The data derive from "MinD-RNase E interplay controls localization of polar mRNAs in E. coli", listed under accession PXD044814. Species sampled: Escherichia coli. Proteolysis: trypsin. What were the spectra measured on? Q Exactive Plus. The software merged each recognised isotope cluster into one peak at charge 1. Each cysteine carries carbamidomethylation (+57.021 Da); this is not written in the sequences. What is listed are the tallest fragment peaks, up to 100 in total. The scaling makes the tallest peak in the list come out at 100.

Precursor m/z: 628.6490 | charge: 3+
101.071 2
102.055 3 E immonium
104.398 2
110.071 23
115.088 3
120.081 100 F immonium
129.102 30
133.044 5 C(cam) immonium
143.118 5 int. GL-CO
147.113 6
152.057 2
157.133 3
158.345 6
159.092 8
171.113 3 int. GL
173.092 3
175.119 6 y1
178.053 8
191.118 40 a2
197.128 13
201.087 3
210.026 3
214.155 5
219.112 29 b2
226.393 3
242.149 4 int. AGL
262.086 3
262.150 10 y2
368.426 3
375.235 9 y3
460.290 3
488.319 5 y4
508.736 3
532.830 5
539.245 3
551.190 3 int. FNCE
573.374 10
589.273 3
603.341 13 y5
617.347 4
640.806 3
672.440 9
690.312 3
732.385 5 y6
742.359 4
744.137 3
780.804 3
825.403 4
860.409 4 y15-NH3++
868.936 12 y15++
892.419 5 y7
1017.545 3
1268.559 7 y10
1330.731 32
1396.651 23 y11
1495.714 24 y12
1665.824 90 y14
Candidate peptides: {"FAGLVKDFNCEDIISR": "firm"}
PTMs: only the fixed ones | Theoretical neutral mass: 1882.9247 Da | Error: +0.2 ppm | Bond coverage: 12 of 15 | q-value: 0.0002 | Protein's organism: Escherichia coli | Precursor neutral mass: 1882.925 Da | Residues whose order the peaks leave open: G3-L4, D7-N9